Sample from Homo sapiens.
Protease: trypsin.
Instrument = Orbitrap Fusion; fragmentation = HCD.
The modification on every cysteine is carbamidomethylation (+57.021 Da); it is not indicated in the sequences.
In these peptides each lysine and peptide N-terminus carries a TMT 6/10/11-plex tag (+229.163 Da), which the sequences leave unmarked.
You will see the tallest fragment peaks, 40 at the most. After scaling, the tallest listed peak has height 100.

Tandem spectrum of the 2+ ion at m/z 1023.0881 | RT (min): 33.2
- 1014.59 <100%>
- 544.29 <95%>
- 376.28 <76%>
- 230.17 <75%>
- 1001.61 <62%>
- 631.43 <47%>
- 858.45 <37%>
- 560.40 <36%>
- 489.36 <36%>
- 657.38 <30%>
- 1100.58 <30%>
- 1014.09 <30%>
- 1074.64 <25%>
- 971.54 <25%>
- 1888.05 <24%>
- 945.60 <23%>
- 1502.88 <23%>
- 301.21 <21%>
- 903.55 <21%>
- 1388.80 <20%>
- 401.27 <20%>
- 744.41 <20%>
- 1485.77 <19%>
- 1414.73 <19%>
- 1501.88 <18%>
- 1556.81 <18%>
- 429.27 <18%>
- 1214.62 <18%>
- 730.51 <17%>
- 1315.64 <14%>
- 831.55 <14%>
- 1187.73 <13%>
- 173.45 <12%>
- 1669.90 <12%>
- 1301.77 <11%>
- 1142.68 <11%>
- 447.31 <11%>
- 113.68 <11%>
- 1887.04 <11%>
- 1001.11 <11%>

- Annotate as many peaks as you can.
  y1 +K = 376.28; y2 +L = 489.36; y3 +A = 560.40; y4 +A = 631.43; y5 +V = 730.51; y6 +T = 831.55; y7 +N = 945.60; y8 +E = 1074.64; y9 +L = 1187.73; y10 +N = 1301.77; y11 +S = 1388.80; y12 +L = 1501.88; b1 +A = 301.21; b2 +Q = 429.27; b3 +D = 544.29; b4 +L = 657.38; b5 +S = 744.41; b6 +N = 858.45; b7 +L = 971.54; b8 +E = 1100.58; b9 +N = 1214.62; b11 +TV = 1414.73; b12 +A = 1485.77; b13 +A = 1556.81; b14 +L = 1669.90; a2 = 401.27; cleaved tag = 230.17; y12 M+1 = 1502.88

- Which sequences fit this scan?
  AQDLSNLENTVAALK [99%]

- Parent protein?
  Leucine zipper transcription factor-like protein 1 (LZTFL1, Q9NQ48), residues 205 to 219.